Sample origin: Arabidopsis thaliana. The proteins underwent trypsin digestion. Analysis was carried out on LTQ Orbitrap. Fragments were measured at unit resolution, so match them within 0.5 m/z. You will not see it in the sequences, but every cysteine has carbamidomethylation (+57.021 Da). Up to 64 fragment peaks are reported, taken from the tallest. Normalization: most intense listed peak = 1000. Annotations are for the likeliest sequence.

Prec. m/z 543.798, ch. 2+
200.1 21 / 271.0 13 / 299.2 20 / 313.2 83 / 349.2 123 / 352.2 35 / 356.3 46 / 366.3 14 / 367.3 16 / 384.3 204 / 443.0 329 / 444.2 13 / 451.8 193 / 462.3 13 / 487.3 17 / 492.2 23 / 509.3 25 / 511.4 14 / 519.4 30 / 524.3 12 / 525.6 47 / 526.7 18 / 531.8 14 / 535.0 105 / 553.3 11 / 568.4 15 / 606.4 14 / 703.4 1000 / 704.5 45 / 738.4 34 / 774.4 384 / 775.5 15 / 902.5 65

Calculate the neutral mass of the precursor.
1085.581 Da, where the mass equals 2 times (m/z − 1.00728).

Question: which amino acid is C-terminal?
Arginine, R.

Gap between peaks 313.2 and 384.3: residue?
Spacing 71.1 -> alanine (A), residue mass 71.0.

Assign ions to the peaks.
ion	m/z
y3 +SSR	349.2
y4 +I	462.3
y5 +G	519.4
y7 +PS	703.4
y7++	352.2
y8 +A	774.4
y9 +Q	902.5
y9++	451.8
b3 +LAQ	313.2
b4 +A	384.3
b6 +PS	568.4
b8 +GI	738.4
y9-H2O++	443.0
b4-H2O	366.3
b4-NH3	367.3
a4	356.3
precursor-H2O++	535.0
y7 M+1	704.5
y8 M+1	775.5

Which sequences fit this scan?
LAQAPSGISSR
Confidence: almost certain

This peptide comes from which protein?
PH, RCC1 and FYVE domains-containing protein 1 (PRAF1, Q947D2), residues 787 to 797 (not unique: other genes encoding it, 1).

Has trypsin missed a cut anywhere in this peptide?
No site was missed.

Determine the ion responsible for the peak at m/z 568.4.
The m/z 568.4 peak is b6, meaning the first 6 residues (LAQAPS), charge 1+.